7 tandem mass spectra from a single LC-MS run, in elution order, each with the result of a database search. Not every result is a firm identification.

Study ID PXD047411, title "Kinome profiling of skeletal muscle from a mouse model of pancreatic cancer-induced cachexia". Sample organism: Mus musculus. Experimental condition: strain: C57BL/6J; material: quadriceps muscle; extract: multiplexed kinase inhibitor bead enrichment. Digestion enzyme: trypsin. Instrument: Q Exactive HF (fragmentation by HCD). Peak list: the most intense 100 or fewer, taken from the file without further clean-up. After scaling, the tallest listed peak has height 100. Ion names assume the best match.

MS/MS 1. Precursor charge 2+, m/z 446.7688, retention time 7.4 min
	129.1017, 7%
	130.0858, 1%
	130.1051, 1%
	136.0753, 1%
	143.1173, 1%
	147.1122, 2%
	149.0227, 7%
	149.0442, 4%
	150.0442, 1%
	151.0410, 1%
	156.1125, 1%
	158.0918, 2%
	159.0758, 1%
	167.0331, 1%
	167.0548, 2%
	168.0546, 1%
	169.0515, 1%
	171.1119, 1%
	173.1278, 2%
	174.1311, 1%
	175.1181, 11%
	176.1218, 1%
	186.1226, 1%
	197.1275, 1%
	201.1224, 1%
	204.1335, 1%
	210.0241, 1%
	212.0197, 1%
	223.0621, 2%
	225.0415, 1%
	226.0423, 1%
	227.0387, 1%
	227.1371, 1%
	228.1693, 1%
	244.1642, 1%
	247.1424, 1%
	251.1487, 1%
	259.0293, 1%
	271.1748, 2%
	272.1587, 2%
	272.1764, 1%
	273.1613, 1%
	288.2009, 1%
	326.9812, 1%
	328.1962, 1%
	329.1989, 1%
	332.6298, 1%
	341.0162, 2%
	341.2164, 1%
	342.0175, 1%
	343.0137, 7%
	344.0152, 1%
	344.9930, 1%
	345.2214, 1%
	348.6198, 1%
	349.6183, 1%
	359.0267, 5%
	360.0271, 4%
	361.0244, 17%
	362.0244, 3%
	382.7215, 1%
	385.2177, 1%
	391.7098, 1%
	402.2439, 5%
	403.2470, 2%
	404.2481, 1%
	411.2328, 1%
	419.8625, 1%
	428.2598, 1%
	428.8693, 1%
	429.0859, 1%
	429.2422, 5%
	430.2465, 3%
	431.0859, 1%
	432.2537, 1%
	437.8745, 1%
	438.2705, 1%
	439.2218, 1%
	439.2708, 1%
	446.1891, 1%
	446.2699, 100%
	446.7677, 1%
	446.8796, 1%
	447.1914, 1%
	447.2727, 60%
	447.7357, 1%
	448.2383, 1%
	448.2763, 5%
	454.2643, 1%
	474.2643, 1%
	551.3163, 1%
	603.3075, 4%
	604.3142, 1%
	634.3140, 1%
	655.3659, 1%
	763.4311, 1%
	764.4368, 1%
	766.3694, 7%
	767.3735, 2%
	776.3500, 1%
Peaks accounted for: 129.10 [y1-H2O], 130.09 [y1-NH3], 130.11 [y1-H2O isotope], 147.11 [y1], 227.14 [y2-NH3], 244.16 [y2], 341.22 [y3], 438.27 [y4], 439.27 [y4 isotope], 446.27 [parent++], 446.77 [parent++ isotope], 454.26 [b4], 551.32 [b5], 763.43 [y7], 764.44 [y7 isotope]
First choice: KPEVPPPK as its M+1 isotope
Confidence: 45%
Close rivals: none in contention

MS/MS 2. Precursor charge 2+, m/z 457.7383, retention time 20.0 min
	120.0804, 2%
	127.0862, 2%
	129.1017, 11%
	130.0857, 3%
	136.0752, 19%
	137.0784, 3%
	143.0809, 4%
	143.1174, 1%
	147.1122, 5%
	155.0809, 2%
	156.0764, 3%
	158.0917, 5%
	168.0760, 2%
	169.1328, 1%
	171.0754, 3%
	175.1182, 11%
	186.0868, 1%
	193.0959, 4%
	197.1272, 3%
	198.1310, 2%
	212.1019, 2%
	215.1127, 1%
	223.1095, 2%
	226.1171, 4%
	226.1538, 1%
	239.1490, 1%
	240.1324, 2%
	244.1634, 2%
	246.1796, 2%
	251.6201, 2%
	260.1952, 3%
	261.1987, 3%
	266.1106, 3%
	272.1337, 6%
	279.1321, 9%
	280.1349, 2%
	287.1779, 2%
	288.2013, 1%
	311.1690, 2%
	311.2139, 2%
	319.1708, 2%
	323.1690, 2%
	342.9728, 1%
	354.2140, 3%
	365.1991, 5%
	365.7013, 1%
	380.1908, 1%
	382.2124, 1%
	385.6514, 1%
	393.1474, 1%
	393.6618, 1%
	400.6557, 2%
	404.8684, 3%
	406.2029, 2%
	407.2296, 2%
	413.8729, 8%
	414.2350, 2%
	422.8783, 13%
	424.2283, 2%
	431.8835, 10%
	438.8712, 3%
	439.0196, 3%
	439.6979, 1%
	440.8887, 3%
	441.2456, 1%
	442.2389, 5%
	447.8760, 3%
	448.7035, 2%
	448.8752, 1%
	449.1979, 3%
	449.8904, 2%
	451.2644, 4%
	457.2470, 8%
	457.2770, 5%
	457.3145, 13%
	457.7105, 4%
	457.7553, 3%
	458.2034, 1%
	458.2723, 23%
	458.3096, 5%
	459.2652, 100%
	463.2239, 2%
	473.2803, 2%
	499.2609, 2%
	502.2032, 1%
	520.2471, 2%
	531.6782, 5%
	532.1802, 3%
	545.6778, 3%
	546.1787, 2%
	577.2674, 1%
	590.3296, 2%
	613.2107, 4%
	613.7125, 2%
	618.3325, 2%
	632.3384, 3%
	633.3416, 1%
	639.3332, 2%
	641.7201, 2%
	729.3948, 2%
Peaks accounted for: 136.08 [imm(Y)], 137.08 [imm(Y) isotope], 158.09 [a2], 168.08 [b2-H2O], 186.09 [b2], 266.11 [b3-NH3], 279.13 [y2], 280.13 [y2 isotope], 323.17 [int PPQ], 354.21 [int PQK], 365.20 [y6++], 365.70 [y6++ isotope], 380.19 [b4], 407.23 [y3], 451.26 [int PPQK], 618.33 [b6-H2O], 632.34 [y5], 633.34 [y5 isotope], 729.39 [y6]
First choice: QGPPQKPY
Confidence: 90%
Close rivals: none in contention
Elemental formula: C42H63N11O12; Error: -4.1 ppm; Termini: one end was not made by the enzyme; Residues whose order the peaks leave open: Q1-G2, P7-Y8

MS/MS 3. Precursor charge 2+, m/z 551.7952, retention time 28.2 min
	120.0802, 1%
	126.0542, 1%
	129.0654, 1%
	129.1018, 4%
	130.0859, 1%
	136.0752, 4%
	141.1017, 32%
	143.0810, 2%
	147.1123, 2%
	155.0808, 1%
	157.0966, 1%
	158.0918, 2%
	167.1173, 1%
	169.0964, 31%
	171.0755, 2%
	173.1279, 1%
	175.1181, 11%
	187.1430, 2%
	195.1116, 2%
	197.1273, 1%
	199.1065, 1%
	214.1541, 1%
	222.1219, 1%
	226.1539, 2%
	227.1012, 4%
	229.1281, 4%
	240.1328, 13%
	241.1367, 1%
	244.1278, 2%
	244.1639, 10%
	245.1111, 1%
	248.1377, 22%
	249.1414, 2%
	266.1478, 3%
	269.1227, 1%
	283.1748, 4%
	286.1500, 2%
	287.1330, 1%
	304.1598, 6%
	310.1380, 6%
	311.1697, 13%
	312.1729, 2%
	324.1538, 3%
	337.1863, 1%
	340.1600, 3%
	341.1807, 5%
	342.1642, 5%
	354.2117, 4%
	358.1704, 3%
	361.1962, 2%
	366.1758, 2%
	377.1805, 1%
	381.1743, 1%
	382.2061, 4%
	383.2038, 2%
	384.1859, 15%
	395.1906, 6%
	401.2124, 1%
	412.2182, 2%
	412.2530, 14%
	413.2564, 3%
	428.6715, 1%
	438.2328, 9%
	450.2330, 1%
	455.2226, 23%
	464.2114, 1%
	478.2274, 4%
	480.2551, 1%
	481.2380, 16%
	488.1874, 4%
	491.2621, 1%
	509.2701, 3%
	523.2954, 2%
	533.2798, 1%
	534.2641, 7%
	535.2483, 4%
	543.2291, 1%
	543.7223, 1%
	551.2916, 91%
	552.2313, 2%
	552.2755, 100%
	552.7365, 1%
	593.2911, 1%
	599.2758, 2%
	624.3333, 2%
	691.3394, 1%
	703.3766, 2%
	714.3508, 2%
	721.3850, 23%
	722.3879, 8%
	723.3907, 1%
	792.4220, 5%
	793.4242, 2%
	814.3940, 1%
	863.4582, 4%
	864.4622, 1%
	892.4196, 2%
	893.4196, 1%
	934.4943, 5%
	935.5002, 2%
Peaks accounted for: 129.10 [y1-H2O], 130.09 [y1-NH3], 141.10 [a2], 143.08 [int AA], 147.11 [y1], 167.12 [int PP-CO], 169.10 [b2], 195.11 [int PP], 222.12 [b3-H2O], 226.15 [y2-H2O], 240.13 [b3], 241.14 [b3 isotope], 244.16 [y2], 266.15 [int APP], 283.17 [a4], 304.16 [y6-NH3++], 310.14 [int PPD], 311.17 [b4], 312.17 [b4 isotope], 337.19 [int AAPP], 354.21 [a5], 361.20 [y7++], 381.17 [int APPD], 382.21 [b5], 412.25 [y4], 413.26 [y4 isotope], 478.23 [int PPDPA], 509.27 [y5-H2O], 624.33 [y6], 691.34 [b8], 703.38 [y7-H2O], 721.39 [y7], 722.39 [y7 isotope], 723.39 [y7 2nd isotope], 792.42 [y8], 793.42 [y8 isotope], 863.46 [y9], 864.46 [y9 isotope], 934.49 [y10], 935.50 [y10 isotope]
First choice: APAAAPPDPAPK
Confidence: 99%
Close rivals: none in contention
Elemental formula: C50H79N13O15; Error: -5.4 ppm; Termini: one end was not made by the enzyme; Residues whose order the peaks leave open: A1-P2, P7-D8, P9-A10

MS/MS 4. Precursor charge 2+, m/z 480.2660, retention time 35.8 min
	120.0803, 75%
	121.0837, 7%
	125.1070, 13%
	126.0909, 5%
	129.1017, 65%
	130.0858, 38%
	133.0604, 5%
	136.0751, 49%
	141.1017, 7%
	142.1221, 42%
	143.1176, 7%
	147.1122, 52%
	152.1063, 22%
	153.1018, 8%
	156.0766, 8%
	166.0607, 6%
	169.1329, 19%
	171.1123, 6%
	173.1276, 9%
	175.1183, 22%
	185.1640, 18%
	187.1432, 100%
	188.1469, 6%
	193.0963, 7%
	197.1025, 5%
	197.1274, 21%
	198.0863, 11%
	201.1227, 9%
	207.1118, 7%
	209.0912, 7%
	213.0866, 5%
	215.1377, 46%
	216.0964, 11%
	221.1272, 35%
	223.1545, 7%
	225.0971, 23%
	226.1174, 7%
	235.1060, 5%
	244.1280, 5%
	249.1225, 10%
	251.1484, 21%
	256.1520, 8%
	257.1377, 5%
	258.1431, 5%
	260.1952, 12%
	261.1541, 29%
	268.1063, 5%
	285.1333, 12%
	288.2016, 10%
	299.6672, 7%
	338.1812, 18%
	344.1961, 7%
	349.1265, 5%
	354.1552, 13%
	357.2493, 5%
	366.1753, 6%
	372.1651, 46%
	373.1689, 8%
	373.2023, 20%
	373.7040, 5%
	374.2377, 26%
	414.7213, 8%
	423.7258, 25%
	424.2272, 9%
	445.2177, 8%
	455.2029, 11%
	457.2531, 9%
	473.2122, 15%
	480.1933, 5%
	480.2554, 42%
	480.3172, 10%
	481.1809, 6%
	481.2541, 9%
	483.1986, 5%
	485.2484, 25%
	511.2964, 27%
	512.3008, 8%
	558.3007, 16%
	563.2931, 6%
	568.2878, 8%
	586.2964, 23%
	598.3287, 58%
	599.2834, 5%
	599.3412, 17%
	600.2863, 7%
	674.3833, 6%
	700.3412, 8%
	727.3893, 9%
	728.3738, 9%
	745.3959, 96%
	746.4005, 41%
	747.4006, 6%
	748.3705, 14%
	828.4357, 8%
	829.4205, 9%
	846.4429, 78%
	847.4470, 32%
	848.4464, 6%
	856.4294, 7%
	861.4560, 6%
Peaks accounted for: 120.08 [imm(F)], 121.08 [imm(F) isotope], 129.10 [y1-H2O], 130.09 [y1-NH3], 147.11 [y1], 187.14 [a2], 188.15 [a2 isotope], 197.10 [int SH-CO], 197.13 [b2-H2O], 207.11 [int FS-CO], 215.14 [b2], 221.13 [int TF-CO], 223.15 [int HL-CO], 225.10 [int SH], 235.11 [int FS], 244.13 [y2-NH3], 249.12 [int TF], 251.15 [int HL], 256.15 [y4++], 261.15 [y2], 299.67 [y5++], 338.18 [int SHL], 344.20 [b3-H2O], 354.16 [int FSH-H2O], 372.17 [int FSH], 373.17 [int FSH isotope], 373.20 [y6++], 373.70 [y6++ isotope], 374.24 [y3], 414.72 [y7-H2O++], 423.73 [y7++], 424.23 [y7++ isotope], 473.21 [int TFSH], 485.25 [int FSHL], 511.30 [y4], 512.30 [y4 isotope], 558.30 [a5], 568.29 [b5-H2O], 586.30 [b5], 598.33 [y5], 727.39 [y6-H2O], 728.37 [y6-NH3], 745.40 [y6], 746.40 [y6 isotope], 747.40 [y6 2nd isotope], 828.44 [y7-H2O], 829.42 [y7-NH3], 846.44 [y7], 847.45 [y7 isotope], 848.45 [y7 2nd isotope]
First choice: LTFSHLNK
Confidence: 99%
Close rivals: none in contention
Elemental formula: C44H70N12O12; Error: -6.4 ppm; Termini: one end was not made by the enzyme; Residues whose order the peaks leave open: none

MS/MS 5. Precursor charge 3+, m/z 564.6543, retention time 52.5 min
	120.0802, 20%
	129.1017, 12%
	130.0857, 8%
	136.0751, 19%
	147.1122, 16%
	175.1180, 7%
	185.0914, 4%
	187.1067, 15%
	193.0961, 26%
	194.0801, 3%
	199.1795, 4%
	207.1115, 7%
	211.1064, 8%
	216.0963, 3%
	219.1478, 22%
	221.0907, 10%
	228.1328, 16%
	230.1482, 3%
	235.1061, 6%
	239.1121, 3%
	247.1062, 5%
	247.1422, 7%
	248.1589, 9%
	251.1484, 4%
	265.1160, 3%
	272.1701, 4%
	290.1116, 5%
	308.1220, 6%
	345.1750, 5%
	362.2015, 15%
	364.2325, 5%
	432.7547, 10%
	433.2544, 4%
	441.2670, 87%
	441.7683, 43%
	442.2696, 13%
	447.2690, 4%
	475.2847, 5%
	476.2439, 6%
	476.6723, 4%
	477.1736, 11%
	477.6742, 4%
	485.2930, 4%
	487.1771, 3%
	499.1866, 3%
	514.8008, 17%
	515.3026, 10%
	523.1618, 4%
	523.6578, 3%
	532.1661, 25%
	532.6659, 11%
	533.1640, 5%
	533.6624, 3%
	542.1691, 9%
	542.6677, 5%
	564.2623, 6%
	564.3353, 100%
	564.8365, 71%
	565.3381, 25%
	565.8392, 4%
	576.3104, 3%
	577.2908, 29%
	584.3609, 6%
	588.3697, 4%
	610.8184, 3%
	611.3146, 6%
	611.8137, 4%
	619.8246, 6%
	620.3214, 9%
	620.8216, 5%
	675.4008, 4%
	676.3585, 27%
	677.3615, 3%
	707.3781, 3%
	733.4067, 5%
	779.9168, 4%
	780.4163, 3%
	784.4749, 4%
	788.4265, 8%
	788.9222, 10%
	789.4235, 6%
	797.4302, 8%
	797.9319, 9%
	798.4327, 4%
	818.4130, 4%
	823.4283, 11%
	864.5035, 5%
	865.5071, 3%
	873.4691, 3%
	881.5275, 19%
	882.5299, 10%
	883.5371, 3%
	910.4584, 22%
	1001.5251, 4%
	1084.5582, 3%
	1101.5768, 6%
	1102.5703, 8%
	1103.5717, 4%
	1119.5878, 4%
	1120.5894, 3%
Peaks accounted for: none made
First choice: no confident match

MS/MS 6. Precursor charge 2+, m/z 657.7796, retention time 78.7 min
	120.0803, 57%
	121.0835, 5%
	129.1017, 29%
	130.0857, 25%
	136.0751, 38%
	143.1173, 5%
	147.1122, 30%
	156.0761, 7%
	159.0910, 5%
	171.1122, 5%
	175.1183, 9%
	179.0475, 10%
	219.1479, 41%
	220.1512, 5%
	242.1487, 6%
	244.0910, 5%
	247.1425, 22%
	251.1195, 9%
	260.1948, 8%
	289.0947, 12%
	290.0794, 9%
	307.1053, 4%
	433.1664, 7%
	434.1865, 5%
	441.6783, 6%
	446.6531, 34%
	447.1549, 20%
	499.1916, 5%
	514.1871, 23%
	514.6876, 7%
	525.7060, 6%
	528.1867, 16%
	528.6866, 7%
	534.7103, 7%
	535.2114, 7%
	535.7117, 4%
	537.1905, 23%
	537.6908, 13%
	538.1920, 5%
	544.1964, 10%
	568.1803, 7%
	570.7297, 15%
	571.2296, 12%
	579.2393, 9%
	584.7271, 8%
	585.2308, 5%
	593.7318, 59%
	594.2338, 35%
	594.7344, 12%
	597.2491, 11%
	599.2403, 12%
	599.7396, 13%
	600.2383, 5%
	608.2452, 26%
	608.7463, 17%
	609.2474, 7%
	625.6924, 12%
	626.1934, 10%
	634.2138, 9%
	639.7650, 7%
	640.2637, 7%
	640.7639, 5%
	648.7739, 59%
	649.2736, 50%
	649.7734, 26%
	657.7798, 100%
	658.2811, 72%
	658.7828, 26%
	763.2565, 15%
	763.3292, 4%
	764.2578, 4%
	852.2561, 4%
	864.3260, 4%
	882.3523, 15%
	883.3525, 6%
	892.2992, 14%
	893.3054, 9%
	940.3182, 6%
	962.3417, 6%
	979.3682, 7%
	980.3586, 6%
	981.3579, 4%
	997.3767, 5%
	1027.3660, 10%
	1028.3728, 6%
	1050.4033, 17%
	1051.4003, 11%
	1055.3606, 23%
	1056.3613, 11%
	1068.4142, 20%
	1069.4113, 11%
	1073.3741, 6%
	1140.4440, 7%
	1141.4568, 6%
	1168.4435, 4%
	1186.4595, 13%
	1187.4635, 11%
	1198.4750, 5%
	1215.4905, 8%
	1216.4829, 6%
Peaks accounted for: none made
First choice: unknown

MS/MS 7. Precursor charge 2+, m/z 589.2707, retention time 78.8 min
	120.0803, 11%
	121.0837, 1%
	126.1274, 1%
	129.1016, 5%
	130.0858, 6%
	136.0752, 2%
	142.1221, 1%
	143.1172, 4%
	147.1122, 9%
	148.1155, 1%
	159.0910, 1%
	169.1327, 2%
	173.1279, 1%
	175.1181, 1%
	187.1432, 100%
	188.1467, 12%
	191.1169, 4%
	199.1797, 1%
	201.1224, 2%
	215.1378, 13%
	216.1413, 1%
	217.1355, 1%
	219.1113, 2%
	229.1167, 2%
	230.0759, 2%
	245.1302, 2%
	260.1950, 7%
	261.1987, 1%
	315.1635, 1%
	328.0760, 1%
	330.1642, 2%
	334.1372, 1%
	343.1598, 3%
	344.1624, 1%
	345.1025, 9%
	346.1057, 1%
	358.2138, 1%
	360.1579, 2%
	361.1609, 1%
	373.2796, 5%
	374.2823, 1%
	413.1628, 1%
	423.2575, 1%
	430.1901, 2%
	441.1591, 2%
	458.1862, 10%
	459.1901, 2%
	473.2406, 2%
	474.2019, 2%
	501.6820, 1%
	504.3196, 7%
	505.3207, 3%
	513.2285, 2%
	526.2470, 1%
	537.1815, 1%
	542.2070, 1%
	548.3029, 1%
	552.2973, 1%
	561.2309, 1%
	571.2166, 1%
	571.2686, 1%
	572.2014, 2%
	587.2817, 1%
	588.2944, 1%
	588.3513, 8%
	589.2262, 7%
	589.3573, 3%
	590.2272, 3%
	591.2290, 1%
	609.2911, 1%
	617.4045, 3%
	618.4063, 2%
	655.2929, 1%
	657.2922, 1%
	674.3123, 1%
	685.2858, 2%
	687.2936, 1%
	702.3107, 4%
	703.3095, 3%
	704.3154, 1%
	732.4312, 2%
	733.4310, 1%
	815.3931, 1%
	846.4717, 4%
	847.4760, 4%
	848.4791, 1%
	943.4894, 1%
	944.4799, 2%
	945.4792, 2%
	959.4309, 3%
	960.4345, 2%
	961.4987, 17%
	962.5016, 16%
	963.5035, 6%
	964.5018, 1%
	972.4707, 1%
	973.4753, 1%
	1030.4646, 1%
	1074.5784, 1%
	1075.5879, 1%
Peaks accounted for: 120.08 [imm(F)], 121.08 [imm(F) isotope], 129.10 [y1-H2O], 130.09 [y1-NH3], 136.08 [imm(Y)], 147.11 [y1], 148.12 [y1 isotope], 191.12 [a2], 219.11 [b2], 260.20 [y2], 261.20 [y2 isotope], 334.14 [b3], 423.26 [y3], 552.30 [y4], 959.43 [y7], 960.43 [y7 isotope], 1030.46 [y8]
First choice: FADYEEYIK
Confidence: 85%
Close rivals: none in contention
Elemental formula: C56H76N10O18; Error: -6.0 ppm; Termini: one end was not made by the enzyme; Residues whose order the peaks leave open: Y4-E5